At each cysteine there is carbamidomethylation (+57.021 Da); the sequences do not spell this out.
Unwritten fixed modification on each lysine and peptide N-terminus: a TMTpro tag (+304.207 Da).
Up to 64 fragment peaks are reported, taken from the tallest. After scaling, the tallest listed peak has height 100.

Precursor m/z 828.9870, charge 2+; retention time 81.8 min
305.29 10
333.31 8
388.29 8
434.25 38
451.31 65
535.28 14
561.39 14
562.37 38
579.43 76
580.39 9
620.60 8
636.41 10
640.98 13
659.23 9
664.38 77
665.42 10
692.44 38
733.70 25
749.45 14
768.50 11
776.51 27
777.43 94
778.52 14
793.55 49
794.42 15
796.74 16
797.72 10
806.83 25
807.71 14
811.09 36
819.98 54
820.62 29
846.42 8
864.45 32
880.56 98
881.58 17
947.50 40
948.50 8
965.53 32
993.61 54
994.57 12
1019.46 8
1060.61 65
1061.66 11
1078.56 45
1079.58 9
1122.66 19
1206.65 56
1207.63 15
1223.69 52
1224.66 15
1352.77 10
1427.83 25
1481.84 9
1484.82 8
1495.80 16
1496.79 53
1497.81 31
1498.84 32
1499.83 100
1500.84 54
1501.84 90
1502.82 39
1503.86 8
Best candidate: ETEISTIQK - 99%
Modified residues: only the fixed ones
Chemical formula: C60[13C]14H127N13[15N]4O24
Calculated monoisotopic mass: 1655.9591 Da
Intensity explained: 62%
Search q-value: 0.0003
Protein's organism: Homo sapiens
Measured neutral mass: 1655.959 Da
Interpreted peaks:
388.29	y4-H2O^2
434.25	b1
451.31	y1
535.28	b2
561.39	y2-H2O
579.43	y2
580.39	y2 13C
636.41	a3
664.38	b3
665.42	b3 13C
692.44	y3
749.45	a4
776.51	y4-NH3
777.43	b4
778.52	b4 13C
793.55	y4
794.42	y4 13C
819.98	parent-H2O^2
846.42	b5-H2O
864.45	b5
880.56	y5
881.58	y5 13C
947.50	b6-H2O
965.53	b6
993.61	y6
994.57	y6 13C
1060.61	b7-H2O
1061.66	b7-H2O 13C
1078.56	b7
1079.58	b7 13C
1122.66	y7
1206.65	b8
1207.63	b8 13C
1223.69	y8
1224.66	y8 13C

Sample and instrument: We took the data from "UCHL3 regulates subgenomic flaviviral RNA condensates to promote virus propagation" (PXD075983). This sample is of Homo sapiens origin. Experimental condition: strain: HEK293; material: streptavidin pulldown of cell lysate; extract: biotinylated proteins (BASU proximity labelling, streptavidin enrichment); mixed conditions: ZIKV sfRNA-BoxB or control RNA motif, Zika virus or mock infection. The proteins were cleaved with trypsin. The spectra come from Q Exactive HF, and fragmentation was by CID. Expect fragment mass errors of up to 0.5 m/z.